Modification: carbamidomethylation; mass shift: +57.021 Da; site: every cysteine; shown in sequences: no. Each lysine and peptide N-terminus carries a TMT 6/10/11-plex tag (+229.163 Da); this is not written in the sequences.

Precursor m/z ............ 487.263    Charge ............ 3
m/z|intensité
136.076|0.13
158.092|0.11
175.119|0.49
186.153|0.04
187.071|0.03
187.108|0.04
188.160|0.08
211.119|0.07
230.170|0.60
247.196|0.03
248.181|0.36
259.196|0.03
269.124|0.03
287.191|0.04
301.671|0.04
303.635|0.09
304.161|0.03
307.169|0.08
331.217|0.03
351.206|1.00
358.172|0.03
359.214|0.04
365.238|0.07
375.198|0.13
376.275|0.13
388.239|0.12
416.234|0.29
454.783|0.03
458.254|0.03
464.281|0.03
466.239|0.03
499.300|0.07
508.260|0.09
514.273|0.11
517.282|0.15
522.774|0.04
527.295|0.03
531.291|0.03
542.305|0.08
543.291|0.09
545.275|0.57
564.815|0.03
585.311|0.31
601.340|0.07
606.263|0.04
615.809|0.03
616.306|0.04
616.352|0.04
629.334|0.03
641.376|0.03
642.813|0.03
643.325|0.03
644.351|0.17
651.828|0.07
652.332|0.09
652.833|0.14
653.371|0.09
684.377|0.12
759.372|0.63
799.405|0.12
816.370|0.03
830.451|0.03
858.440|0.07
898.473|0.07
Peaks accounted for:
- 175.119: y1 +R
- 304.161: y2 +E
- 375.198: y3 +A
- 301.671: y5^2 +AR
- 351.206: y6^2 +V
- 458.254: y8^2 +VD
- 522.774: y9^2 +E
- 287.191: b1 +G
- 416.234: b2 +E
- 545.275: b3 +E
- 644.351: b4 +V
- 759.372: b5 +D
- 858.440: b6 +V
- 543.291: b8^2 +AR
- 158.092: y1-NH3
- 358.172: y3-NH3
- 514.273: y4-NH3
- 585.311: y5-NH3
- 684.377: y6-NH3
- 799.405: y7-NH3
- 898.473: y8-NH3
- 259.196: a1
- 388.239: a2
- 517.282: a3
- 616.352: a4
- 830.451: a6
- 230.170: intact tag
Possible sequences:
* GEEVDVARAER - 99%
Bond coverage: 9 of 10
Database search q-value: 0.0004
Observed mass: 1458.767 Da

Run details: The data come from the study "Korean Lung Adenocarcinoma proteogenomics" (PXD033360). Sample origin: Homo sapiens. Sample details: material: lung tissue; clinical group: never-smoker lung adenocarcinoma without EGFR or ALK alteration; extract: tryptic peptides, high-pH reversed-phase fraction, global proteome; fraction: 22. The digesting enzyme was trypsin. Instrument = Q Exactive; fragmentation = HCD.